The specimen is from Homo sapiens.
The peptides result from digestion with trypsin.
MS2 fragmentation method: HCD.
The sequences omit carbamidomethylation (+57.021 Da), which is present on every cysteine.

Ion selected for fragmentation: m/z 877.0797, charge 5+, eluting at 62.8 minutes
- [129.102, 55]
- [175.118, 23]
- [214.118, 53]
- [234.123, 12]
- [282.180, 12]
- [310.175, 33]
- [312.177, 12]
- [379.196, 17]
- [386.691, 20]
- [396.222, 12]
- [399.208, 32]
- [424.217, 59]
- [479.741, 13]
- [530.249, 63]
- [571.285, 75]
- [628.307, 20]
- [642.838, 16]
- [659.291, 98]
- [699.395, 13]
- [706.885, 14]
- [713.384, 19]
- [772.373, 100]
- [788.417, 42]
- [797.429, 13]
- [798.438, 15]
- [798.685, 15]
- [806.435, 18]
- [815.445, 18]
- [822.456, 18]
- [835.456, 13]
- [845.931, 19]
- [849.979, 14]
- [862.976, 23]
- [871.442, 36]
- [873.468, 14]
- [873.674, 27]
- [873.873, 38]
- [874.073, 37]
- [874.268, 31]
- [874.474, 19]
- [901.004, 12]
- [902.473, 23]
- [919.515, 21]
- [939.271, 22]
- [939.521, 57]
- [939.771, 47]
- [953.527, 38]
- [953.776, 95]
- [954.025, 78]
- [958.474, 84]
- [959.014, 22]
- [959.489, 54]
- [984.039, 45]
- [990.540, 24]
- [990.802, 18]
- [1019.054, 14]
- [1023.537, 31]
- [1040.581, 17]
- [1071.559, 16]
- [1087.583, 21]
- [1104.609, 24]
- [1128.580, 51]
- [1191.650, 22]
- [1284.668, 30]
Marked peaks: y1 +R 175.118 | y2 +H 312.177 | y3 +S 399.208 | y4 +M 530.249 | y5 +E 659.291 | y6 +L 772.373 | y6 2+ 386.691 | y7 +V 871.442 | y8 +S 958.474 | y8 2+ 479.741 | y9 +I 1071.559 | y10 +G 1128.580 | y12 +GV 1284.668 | y12 2+ 642.838 | y13 2+ +K 706.885 | y14 2+ +Y 788.417 | y15 2+ +D 845.931 | y16 2+ +L 902.473 | y17 2+ +L 959.014 | y18 2+ +E 1023.537 | y19 2+ +K 1087.583 | b3 +(pyro)-QVV 310.175 | b4 +N 424.217 | b5 +F 571.285 | b6 +G 628.307 | b12 1191.650 | b14 2+ +PH 713.384 | b16 2+ +SV 806.435 | b17 2+ +L 862.976 | b18 2+ +L 919.515 | b19 2+ +E 984.039 | b20 2+ +I 1040.581 | b21 2+ +Q 1104.609 | b23 3+ +KE 822.456 | b27 3+ 990.540 | b16-H2O 2+ 797.429 | a3 282.180 | a4 396.222 | prec-H2O 5+ 873.468 | prec-NH3 5+ 873.674 | VN internal 214.118 | prec-NH3 5+ M+1 873.873 | prec-NH3 5+ M+2 874.073 | prec-NH3 5+ M+3 874.268
Proposed sequence: (pyro)-QVVNFGPGPAKLPHSVLLEIQKELLDYKGVGISVLEMSHR (confidence 0.99)
Modified residues: cyclisation to pyroglutamate on the N-terminus | Monoisotopic mass: 4380.3668 Da | Error: -1.1 ppm | Matched intensity: 69% | Bonds covered: 29 of 39 | From protein: Phosphoserine aminotransferase (PSAT1, Q9Y617) | Location: 6-45 | Species: Homo sapiens | Neutral mass: 4380.362 Da